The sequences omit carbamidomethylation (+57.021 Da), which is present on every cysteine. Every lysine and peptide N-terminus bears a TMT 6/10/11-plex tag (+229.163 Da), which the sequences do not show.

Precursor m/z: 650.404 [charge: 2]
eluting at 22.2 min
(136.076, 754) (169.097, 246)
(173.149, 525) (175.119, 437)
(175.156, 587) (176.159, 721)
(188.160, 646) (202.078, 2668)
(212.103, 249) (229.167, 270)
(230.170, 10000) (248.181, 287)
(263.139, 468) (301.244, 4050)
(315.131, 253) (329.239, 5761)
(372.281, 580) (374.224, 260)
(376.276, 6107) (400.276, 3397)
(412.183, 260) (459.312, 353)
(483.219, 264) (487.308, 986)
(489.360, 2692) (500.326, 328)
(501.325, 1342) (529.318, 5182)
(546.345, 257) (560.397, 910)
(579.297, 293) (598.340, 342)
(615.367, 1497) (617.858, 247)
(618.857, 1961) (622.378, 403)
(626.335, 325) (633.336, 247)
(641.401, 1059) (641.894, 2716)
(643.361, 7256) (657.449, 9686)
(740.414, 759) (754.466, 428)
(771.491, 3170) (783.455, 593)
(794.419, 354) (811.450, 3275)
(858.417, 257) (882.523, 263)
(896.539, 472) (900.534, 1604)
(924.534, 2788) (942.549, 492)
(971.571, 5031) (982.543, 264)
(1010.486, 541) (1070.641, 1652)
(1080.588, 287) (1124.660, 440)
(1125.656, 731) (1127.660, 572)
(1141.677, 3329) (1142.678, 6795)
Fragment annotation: {"169.097": "PA internal", "212.103": "NP internal", "230.170": "cleaved tag", "301.244": "a1", "315.131": "AEN internal", "329.239": "b1", "372.281": "a2", "376.276": "y1", "400.276": "b2", "412.183": "AENP internal", "489.360": "y2", "501.325": "a3", "529.318": "b3", "560.397": "y3", "615.367": "a4", "626.335": "b4-NH3", "641.401": "precursor-H2O++", "641.894": "precursor-NH3++", "643.361": "b4", "657.449": "y4", "740.414": "b5", "754.466": "y5-NH3", "771.491": "y5", "783.455": "a6", "794.419": "b6-NH3", "811.450": "b6", "882.523": "y6-H2O", "896.539": "a7", "900.534": "y6", "924.534": "b7", "971.571": "y7"}
Assignment: VAENPAIK
Confidence: 99%
Modifications: only the fixed ones | Explained intensity: 74% | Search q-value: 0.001 | Observed mass: 1298.793 Da | Order taken from the database: none

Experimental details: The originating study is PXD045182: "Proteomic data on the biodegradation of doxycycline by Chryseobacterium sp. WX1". Organism of origin: Chryseobacterium sp. P567. Sample conditions: strain: WX1; material: cells; time: 24 h; medium: doxycycline degradation medium. The digest was prepared with trypsin. The spectra come from Orbitrap Exploris 480, and fragmentation was by HCD.